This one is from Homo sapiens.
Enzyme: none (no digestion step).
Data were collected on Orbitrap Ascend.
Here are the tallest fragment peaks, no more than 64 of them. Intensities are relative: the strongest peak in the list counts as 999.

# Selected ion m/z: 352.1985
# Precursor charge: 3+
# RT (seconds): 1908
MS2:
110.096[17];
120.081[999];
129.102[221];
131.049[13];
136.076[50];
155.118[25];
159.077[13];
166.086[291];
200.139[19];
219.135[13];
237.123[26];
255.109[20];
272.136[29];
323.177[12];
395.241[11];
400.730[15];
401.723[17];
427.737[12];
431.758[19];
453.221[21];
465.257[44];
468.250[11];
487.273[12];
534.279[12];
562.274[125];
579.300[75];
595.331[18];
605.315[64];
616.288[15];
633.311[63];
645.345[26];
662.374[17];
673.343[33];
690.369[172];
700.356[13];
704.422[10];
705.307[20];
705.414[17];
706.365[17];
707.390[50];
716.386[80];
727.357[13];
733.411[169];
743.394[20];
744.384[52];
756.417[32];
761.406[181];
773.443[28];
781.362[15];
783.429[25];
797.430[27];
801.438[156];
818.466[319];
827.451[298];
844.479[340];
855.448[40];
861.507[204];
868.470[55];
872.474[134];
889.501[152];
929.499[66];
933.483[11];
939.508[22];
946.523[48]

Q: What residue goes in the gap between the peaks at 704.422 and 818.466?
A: Here the gap is 114.044, a match for asparagine (N) with its residue mass of 114.043.

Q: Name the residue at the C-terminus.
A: That is phenylalanine (F).

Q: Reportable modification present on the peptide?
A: No modifications to list.

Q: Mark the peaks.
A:
166.086,y1
237.123,y2
129.102,b2^2+
704.422,b6
818.466,b7
889.501,b8
781.362,y7-17
801.438,b7-17
400.730,b7-18^2+
872.474,b8-17
861.507,a8
120.081,immonium F

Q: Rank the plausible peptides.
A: KKSRFGNAF
Confidence in the match: high, 95%
Other contenders: -